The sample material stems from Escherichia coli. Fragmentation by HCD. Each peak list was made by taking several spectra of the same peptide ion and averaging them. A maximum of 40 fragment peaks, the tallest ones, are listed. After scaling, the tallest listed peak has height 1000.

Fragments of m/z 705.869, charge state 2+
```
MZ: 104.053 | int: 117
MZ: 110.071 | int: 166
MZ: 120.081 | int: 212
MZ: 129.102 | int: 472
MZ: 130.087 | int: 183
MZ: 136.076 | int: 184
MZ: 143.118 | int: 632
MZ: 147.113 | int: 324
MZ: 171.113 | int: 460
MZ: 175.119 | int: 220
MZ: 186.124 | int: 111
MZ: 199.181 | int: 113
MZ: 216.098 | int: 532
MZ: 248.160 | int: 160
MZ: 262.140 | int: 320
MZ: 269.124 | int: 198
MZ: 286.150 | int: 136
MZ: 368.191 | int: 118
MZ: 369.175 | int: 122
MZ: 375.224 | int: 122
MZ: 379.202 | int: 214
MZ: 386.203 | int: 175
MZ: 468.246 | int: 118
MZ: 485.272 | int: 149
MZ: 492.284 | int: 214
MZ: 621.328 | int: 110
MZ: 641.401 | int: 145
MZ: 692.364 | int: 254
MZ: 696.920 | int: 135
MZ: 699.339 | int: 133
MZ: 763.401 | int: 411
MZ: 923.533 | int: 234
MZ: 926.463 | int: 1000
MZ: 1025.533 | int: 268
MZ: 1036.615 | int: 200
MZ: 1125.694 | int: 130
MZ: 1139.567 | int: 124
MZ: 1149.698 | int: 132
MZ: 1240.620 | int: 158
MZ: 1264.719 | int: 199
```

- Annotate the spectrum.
  147.113 y1+ +K, 248.160 y2+ +T, 379.202 y3+ +M, 492.284 y4+ +L, 621.328 y5+ +E, 692.364 y6+ +A, 763.401 y7+ +A, 926.463 y8+ +Y, 1025.533 y9+ +V, 1139.567 y10+ +N, 1240.620 y11+ +T, 171.113 b2+ +AV, 386.203 b4+ +TN, 485.272 b5+ +V, 129.102 y1-H2O+, 130.087 y1-NH3+, 368.191 b4-H2O+, 369.175 b4-NH3+, 468.246 b5-NH3+, 143.118 a2+, 216.098 internal-TN, 104.053 Imm-M, 136.076 Imm-Y

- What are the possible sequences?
  AVTNVYAAELMTK
Confidence: very strong
Close rivals: -

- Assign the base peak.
  Ion: y8+. m/z: 926.463. Corresponds to the last 8 residues (YAAELMTK), charge 1+.

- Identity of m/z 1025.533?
  The ion at m/z 1025.533 is y9+, corresponding to the last 9 residues (VYAAELMTK), charge 1+.

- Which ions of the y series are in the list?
  y1, y2, y3, y4, y5, y6, y7, y8, y9, y10 and y11.

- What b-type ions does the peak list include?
  b2, b4 and b5.